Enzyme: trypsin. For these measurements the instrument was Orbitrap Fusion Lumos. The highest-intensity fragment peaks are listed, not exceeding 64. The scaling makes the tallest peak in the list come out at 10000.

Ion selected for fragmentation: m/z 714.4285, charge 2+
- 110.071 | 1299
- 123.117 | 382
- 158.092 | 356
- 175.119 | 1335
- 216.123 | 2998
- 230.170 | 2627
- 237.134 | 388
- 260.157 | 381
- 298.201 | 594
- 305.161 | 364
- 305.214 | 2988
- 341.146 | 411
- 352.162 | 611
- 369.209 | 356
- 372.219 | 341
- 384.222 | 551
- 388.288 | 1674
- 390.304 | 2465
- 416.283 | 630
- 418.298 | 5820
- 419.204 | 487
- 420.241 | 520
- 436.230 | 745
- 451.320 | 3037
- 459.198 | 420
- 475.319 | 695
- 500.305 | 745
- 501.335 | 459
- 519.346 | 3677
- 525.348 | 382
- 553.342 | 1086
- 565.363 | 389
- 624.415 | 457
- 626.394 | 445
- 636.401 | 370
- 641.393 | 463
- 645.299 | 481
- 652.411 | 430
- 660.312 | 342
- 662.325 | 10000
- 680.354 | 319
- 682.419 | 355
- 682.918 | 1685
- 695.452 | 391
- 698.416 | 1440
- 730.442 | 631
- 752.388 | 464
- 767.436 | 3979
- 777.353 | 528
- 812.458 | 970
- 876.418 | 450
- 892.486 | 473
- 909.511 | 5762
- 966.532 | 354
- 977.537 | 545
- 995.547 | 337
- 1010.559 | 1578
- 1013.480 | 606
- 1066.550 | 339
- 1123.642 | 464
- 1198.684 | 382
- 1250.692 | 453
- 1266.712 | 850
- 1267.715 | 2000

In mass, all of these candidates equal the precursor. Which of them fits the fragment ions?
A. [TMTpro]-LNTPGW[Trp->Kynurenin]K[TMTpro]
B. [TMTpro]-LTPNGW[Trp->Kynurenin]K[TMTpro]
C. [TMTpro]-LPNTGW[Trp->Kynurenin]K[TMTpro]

B = [TMTpro]-LTPNGW[Trp->Kynurenin]K[TMTpro].

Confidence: high
Annotation:
y_1: 451.320
y_2: 641.393
y_3: 698.416
y_4: 812.458
y_5: 909.511
y_6: 1010.559
b_1: 418.298
b_2: 519.346
b_4: 730.442
b_6: 977.537
y_5-17: 892.486
b_2-18: 501.335
a_1: 390.304
internal PNGW[Trp->Kynurenin]: 459.198
cleaved tag: 305.214